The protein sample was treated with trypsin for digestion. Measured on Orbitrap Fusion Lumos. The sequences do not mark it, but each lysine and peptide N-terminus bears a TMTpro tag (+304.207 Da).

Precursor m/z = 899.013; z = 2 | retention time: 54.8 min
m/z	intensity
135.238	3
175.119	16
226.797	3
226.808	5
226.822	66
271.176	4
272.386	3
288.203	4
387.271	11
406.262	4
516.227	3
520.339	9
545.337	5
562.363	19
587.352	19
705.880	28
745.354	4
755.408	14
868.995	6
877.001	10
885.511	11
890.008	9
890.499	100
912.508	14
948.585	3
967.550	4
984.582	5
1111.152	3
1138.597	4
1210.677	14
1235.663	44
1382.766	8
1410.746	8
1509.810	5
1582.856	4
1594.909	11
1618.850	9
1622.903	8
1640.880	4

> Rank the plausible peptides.
TRPPEVPEAEVLR, 99%

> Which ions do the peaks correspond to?
mz,ion
175.119,y1
288.203,y2
387.271,y3
587.352,y5
912.508,y8
1138.597,y10
1235.663,y11
406.262,b1
562.363,b2
885.511,b5
984.582,b6
1210.677,b8
1410.746,b10
705.880,b10^2
1509.810,b11
755.408,b11^2
1622.903,b12
271.176,y2-NH3
545.337,b2-NH3
967.550,b6-NH3
1382.766,a10
1594.909,a12
890.008,p-H2O^2
890.499,p-NH3^2

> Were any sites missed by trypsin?
None present.